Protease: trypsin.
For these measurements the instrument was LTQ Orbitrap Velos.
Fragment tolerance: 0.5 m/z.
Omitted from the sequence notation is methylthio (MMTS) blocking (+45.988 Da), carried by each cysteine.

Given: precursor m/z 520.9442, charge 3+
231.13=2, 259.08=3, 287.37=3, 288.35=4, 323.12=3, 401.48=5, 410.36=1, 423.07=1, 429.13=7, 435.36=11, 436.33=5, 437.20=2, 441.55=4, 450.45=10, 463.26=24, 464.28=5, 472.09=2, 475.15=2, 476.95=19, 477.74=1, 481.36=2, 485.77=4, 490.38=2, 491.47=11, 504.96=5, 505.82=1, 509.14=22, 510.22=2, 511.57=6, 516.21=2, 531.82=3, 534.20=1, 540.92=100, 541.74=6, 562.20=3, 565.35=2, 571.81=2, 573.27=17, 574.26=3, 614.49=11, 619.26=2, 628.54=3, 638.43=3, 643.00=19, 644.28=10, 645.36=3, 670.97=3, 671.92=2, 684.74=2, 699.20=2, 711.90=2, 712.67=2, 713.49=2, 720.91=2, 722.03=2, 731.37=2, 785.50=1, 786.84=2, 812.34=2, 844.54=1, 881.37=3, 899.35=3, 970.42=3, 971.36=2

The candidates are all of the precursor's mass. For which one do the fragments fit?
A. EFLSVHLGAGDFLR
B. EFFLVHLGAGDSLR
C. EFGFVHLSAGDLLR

The answer is C, EFGFVHLSAGDLLR.

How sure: confident
Assigned peaks: 287.37 (y5++) | 288.35 (y2) | 401.48 (y3) | 450.45 (b8-H2O++) | 463.26 (b4-H2O) | 464.28 (b4-H2O M+1) | 491.47 (y9++) | 516.21 (y4) | 540.92 (y10++) | 562.20 (b5-H2O) | 573.27 (y5) | 574.26 (y5 M+1) | 614.49 (y11++) | 643.00 (y12++) | 644.28 (y6) | 645.36 (y6 M+1) | 731.37 (y7)